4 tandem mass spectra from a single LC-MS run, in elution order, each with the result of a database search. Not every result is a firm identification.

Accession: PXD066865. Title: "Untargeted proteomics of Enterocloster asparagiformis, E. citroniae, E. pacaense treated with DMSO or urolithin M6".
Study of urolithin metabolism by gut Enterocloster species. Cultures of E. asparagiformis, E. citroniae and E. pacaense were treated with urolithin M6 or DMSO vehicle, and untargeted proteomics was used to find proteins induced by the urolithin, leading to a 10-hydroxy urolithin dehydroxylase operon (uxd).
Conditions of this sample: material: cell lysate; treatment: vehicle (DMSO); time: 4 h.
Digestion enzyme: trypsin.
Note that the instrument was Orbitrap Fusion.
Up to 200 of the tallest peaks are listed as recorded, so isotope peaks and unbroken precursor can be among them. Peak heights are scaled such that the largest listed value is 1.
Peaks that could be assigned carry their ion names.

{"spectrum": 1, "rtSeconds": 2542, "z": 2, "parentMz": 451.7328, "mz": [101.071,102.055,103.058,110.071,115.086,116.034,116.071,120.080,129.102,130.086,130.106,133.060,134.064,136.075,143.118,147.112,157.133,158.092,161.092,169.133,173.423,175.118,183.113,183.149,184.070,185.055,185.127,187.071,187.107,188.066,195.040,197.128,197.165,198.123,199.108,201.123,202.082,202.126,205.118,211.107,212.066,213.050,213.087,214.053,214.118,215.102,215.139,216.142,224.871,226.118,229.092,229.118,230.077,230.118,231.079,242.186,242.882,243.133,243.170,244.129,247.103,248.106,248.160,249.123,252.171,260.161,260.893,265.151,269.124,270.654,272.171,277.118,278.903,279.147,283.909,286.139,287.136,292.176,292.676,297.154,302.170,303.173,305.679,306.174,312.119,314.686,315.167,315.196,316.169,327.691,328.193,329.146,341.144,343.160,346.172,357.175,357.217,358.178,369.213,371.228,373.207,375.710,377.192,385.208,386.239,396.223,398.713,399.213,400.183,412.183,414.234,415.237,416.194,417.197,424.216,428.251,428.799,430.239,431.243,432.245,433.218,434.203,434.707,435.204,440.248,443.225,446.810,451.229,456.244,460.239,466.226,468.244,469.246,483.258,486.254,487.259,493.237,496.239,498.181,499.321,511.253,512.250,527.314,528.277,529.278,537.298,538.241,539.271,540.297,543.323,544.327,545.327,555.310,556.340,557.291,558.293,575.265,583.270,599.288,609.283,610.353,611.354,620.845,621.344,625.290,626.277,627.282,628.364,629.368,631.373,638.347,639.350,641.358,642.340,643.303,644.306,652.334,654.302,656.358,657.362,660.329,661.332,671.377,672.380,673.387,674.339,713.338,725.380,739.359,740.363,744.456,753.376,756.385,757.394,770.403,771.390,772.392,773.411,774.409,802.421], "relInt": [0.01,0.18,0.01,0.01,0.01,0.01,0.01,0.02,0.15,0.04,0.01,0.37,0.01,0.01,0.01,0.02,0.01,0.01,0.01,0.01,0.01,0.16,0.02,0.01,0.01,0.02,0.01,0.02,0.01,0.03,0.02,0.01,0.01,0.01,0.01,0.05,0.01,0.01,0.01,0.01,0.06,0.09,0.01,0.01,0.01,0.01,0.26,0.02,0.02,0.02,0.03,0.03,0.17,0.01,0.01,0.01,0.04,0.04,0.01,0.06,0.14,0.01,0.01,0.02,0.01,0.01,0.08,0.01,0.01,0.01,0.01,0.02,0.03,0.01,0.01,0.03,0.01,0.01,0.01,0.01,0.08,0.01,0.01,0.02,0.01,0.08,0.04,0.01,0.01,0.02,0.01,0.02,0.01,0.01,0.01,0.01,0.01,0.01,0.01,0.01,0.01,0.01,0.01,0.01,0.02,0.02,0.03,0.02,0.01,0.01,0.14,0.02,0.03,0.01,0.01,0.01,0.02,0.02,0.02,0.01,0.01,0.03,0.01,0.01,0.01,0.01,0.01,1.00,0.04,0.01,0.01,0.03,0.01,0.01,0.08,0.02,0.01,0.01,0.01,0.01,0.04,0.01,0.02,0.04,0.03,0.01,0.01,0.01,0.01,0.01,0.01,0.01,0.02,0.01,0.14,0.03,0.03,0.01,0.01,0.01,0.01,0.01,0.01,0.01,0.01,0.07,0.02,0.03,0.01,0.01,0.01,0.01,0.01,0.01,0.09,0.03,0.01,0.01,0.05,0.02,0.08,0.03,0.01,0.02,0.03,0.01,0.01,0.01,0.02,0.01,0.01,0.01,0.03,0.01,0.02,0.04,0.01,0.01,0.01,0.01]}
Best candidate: unidentified

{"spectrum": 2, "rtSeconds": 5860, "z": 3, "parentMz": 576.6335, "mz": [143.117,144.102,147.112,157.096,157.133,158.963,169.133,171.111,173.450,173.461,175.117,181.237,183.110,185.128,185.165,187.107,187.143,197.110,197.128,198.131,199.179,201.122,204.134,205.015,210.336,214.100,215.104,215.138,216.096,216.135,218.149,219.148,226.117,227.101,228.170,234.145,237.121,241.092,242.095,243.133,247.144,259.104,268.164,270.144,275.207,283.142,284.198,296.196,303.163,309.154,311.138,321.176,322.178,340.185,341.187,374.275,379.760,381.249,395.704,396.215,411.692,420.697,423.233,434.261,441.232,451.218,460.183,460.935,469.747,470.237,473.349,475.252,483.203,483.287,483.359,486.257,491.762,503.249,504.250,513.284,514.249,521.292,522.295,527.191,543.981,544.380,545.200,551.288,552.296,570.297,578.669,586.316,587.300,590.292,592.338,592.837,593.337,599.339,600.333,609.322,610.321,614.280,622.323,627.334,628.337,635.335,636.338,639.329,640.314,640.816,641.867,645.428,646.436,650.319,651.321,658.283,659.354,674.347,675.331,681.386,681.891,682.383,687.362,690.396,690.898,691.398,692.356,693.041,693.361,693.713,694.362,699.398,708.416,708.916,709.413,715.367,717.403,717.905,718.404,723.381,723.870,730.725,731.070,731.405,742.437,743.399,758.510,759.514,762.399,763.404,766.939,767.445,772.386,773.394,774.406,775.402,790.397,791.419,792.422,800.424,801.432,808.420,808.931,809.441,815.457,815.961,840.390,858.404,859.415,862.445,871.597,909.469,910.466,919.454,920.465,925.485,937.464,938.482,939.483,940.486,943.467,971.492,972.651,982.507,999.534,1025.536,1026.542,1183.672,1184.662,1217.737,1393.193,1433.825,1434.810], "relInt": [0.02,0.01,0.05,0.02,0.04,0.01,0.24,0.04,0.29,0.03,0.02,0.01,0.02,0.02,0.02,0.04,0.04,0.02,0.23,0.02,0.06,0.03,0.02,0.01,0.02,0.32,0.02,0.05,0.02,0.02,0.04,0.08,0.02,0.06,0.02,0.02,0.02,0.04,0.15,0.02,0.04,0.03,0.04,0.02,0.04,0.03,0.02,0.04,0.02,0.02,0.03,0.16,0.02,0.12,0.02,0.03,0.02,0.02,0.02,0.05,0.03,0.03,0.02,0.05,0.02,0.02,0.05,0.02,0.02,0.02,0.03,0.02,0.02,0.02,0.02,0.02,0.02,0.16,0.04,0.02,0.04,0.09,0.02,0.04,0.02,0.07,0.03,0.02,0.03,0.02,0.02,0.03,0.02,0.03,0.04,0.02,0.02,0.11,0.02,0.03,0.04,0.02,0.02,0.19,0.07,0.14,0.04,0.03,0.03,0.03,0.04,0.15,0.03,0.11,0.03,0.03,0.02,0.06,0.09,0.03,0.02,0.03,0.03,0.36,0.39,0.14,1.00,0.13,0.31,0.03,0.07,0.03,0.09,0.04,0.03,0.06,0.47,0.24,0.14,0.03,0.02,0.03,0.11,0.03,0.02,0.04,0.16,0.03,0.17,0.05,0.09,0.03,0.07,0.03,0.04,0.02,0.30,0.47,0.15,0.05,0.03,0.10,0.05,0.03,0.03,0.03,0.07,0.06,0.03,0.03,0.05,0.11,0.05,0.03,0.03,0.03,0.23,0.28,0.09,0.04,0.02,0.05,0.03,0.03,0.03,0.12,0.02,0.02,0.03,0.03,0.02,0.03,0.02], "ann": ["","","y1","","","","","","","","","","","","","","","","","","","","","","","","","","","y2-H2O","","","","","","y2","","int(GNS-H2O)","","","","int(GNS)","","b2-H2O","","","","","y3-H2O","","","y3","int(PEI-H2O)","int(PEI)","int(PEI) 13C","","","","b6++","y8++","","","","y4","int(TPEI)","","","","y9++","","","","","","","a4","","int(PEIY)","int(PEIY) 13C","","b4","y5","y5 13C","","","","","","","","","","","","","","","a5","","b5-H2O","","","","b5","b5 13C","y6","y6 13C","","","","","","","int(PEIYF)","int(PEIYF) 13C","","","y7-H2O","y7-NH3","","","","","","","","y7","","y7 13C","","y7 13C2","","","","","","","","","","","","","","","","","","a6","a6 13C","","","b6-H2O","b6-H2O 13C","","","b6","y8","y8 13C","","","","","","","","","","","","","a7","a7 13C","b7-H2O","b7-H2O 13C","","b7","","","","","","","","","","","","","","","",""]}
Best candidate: K[Carboxymethyl]TPEIYFVGNSISSK
Estimated confidence: 75%

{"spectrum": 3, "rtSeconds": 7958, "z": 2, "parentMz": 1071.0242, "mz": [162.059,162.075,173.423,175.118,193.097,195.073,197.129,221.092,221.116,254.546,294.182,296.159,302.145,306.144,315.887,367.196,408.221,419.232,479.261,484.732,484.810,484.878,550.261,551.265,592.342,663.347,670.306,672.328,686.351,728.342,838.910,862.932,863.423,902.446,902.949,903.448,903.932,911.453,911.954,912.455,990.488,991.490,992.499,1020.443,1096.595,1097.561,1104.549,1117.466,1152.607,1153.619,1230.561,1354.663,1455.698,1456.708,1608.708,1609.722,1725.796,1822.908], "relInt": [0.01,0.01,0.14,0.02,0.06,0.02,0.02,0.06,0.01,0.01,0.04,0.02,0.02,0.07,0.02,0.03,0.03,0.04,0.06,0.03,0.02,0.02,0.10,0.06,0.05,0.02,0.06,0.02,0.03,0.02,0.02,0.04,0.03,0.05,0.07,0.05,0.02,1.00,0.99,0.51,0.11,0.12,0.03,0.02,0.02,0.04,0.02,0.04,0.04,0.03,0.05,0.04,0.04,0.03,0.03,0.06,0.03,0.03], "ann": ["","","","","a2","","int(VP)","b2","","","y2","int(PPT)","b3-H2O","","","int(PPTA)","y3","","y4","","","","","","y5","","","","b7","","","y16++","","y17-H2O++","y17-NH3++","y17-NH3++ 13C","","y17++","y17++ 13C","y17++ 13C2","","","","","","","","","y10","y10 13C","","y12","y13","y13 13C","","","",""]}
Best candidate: GYVPPTATSDGFNEIIANFK
Estimated confidence: 90%

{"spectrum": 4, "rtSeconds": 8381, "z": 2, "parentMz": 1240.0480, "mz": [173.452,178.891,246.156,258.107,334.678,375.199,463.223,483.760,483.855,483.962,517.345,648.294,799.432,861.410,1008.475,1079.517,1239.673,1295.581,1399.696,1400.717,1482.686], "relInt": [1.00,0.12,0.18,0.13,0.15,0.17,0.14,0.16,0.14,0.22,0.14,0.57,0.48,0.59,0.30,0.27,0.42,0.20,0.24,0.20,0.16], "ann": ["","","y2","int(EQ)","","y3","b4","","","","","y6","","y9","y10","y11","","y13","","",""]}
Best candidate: VSFEQFSGDWTDAFGGVSADEAR picked at isotope +1
Estimated confidence: 90%